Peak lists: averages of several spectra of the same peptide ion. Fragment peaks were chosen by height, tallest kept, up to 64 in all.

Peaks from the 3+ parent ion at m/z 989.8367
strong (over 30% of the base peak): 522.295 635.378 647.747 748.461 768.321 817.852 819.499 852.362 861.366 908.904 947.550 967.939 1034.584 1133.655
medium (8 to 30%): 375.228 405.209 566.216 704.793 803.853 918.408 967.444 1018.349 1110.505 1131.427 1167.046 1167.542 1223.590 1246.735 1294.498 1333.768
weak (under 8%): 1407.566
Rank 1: DSEHEMMSALYLQVSIVSQALIFVTR (confidence 99%)
Modified residues: none | Formula: C131H211N33O41S2 | Theoretical neutral mass: 2966.4882 Da | Order taken from the database: D1-A9, V24-R26
Marked peaks: 375.228 is y3; 405.209 is internal-YLQ; 522.295 is y4; 566.216 is b10 2+; 635.378 is y5; 647.747 is b11 2+; 748.461 is y6; 768.321 is b13 2+; 817.852 is b14 2+; 819.499 is y7; 852.362 is b15-H2O 2+; 861.366 is b15 2+; 908.904 is b16-H2O 2+; 947.550 is y8; 967.444 is b17 2+; 967.939 is b17 2+ iso1; 1018.349 is b9; 1034.584 is y9; 1110.505 is b20 2+; 1131.427 is b10; 1133.655 is y10; 1167.046 is b21 2+; 1167.542 is b21 2+ iso1; 1223.590 is b22 2+; 1246.735 is y11; 1294.498 is b11; 1333.768 is y12; 1407.566 is b12

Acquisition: Species sampled: Zea mays. Which fragmentation method? CID.